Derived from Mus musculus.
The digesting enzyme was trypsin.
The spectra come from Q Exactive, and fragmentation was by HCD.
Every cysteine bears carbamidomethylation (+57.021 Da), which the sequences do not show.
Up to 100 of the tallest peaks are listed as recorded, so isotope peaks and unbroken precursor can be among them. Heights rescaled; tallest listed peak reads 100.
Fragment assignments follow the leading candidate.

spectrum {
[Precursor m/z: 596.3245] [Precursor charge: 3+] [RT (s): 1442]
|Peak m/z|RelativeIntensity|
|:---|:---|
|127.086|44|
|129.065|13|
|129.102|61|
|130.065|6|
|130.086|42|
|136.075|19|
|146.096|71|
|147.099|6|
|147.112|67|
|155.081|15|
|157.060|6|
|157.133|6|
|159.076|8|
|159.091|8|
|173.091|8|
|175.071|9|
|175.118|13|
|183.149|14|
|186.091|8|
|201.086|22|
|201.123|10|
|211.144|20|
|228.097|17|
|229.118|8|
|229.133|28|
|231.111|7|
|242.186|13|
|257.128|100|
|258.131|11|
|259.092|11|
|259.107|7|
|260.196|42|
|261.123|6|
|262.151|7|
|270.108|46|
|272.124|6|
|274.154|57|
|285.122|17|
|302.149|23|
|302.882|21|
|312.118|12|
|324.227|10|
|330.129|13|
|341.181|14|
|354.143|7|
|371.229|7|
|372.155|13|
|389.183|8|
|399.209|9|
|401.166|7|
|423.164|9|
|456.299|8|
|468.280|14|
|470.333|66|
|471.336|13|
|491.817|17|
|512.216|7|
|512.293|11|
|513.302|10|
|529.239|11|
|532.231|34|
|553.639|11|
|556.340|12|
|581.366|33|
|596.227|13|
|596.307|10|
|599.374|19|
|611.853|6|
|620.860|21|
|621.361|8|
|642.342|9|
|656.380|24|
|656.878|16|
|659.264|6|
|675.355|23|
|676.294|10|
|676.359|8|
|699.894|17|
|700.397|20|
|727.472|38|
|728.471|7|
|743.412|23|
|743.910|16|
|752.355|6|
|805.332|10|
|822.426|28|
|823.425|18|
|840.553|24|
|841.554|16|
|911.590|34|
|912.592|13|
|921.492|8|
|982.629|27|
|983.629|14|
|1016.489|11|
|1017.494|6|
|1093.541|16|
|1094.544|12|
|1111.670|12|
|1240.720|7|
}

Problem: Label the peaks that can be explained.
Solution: 127.09 a(1), 129.10 y(1)-H2O, 130.09 y(1)-NH3, 147.11 y(1), 155.08 b(1), 157.06 int SS-H2O, 159.08 int SA, 173.09 int AE-CO, 175.07 int SS, 183.15 int PI-CO, 201.09 int AE, 211.14 int PI, 242.19 y(2)-H2O, 259.09 int EE, 260.20 y(2), 272.12 int EAA, 274.15 a(2), 285.12 b(2)-NH3, 302.15 b(2), 312.12 int AEE-H2O, 324.23 int PII, 330.13 int AEE, 371.23 int LKE, 372.16 b(3)-NH3, 389.18 b(3), 401.17 int AEEA, 456.30 y(8)^2+, 468.28 int LKEP, 470.33 y(4), 471.34 y(4) iso1, 491.82 y(9)^2+, 529.24 b(5)-H2O, 556.34 y(10)^2+, 581.37 y(5)-H2O, 599.37 y(5), 611.85 y(11)-H2O^2+, 620.86 y(11)^2+, 621.36 y(11)^2+ iso1, 656.38 y(12)^2+, 656.88 y(12)^2+ iso1, 659.26 b(6)-NH3, 676.29 b(6), 699.89 y(13)^2+, 700.40 y(13)^2+ iso1, 727.47 y(6), 728.47 y(6) iso1, 743.41 y(14)^2+, 743.91 y(14)^2+ iso1, 805.33 b(7), 840.55 y(7), 841.55 y(7) iso1, 911.59 y(8), 912.59 y(8) iso1, 982.63 y(9), 983.63 y(9) iso1, 1111.67 y(10), 1240.72 y(11)

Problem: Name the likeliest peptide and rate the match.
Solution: [Delta:H(2)C(2)]-QFSSAEEAALKEPIIK
Probability: 90%